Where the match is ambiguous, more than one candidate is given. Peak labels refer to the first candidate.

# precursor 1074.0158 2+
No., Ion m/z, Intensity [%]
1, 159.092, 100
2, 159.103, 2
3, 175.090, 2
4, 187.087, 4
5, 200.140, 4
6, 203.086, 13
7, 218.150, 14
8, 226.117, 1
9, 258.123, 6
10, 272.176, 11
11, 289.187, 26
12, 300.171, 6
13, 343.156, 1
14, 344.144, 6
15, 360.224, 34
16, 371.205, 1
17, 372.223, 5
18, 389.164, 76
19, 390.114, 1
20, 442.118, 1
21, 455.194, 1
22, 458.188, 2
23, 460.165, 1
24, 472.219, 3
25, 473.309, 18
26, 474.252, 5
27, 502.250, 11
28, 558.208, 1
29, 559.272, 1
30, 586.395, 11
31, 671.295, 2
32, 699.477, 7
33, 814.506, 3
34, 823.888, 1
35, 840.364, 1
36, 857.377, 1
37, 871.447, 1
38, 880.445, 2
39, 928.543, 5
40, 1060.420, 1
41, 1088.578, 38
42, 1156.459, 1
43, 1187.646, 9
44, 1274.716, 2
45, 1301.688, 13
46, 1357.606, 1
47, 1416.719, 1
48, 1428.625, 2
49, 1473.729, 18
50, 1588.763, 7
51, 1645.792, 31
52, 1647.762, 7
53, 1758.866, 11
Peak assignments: 159.092 Imm-W, 175.090 a2, 200.140 y2-H2O, 203.086 b2, 218.150 y2, 258.123 int AW, 272.176 int WL-CO, 289.187 y3, 300.171 int WL, 360.224 y4, 371.205 int AWL, 389.164 b3, 472.219 int WLGD, 473.309 y5, 474.252 a4, 502.250 b4, 559.272 b5, 586.395 y6, 699.477 y7, 814.506 y8, 928.543 y9, 1088.578 y10, 1187.646 y11, 1301.688 y12, 1416.719 y13, 1473.729 y14, 1588.763 y15, 1645.792 y16, 1758.866 y17
Possible identities: {"MAWLGDGDNVC(+57.02)NDLLLAAAK": "99%"}
PTMs: carbamidomethylation on C11; Molecular formula: C92H147N25O30S2; Theoretical neutral mass: 2146.0187 Da; Mass error: -0.8 ppm; Intensity explained: 91%; Bond coverage: 17 of 19; Measured neutral mass: 2146.017 Da; Residues whose order the peaks leave open: M1-A2, A19-K20

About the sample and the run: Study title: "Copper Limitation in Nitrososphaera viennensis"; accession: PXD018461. Biological source: Nitrososphaera viennensis EN76. Recorded for this sample: strain: EN76; material: cells; treatment: copper limitation (TETA chelator); time: 13 days; extract: TRIzol protein extract. Enzyme used for proteolysis: trypsin. Acquisition instrument: Q Exactive Plus. Note that fragments of known charge are reported as if singly charged.